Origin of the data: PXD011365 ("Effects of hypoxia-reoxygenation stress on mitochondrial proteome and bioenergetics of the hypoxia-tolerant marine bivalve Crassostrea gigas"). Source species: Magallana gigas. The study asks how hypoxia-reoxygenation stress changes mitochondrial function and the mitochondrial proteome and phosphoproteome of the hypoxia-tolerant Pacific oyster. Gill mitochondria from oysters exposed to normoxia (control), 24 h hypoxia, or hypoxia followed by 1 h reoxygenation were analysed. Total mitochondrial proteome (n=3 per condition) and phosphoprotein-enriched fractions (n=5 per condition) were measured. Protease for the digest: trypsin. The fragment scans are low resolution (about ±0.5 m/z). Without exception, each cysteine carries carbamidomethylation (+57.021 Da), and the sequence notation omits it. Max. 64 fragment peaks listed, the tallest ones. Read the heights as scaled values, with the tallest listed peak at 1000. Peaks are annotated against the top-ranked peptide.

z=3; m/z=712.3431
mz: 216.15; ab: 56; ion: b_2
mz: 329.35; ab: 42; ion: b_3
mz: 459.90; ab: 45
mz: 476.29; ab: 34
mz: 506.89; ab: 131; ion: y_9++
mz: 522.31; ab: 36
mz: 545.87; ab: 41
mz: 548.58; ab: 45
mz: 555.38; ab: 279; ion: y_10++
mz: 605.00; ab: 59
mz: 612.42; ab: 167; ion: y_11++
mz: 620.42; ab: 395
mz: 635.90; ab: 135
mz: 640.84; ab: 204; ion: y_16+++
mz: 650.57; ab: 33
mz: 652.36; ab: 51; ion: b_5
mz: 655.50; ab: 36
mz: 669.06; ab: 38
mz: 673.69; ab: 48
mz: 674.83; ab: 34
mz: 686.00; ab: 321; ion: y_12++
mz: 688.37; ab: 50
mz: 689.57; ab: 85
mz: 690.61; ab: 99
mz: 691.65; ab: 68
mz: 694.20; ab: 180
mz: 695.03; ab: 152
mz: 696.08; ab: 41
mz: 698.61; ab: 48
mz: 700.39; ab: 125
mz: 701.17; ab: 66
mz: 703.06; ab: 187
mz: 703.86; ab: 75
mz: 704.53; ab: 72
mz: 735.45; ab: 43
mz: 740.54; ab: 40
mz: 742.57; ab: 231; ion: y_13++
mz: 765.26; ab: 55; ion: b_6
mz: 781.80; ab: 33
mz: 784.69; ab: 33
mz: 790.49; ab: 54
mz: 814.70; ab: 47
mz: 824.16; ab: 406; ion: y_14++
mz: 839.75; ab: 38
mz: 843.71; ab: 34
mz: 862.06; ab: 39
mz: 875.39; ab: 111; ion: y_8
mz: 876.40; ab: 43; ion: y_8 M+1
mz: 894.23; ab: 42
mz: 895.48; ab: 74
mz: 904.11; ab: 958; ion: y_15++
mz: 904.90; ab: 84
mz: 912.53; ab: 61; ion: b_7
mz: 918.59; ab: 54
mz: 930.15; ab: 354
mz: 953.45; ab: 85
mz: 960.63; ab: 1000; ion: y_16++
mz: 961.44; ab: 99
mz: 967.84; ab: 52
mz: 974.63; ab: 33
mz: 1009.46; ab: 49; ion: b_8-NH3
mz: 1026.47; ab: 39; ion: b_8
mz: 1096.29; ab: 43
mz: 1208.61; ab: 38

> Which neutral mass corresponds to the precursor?
The m/z less the proton mass (1.00728), all multiplied by 3, is 2134.007 Da.

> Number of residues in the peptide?
Residue count: 18.

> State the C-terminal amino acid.
Arginine, i.e. R.

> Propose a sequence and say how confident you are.
- SQICYLFNPHPSTWSAAR - almost certain

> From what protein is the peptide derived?
Macrophage mannose receptor 1 (A0A8W8K803), residues 518 to 535.

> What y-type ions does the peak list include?
y8, y9, y10, y11, y12, y13, y14, y15 and y16.

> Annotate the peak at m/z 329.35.
At m/z 329.35: b_3, corresponding to the first 3 residues (SQI), charge 1+.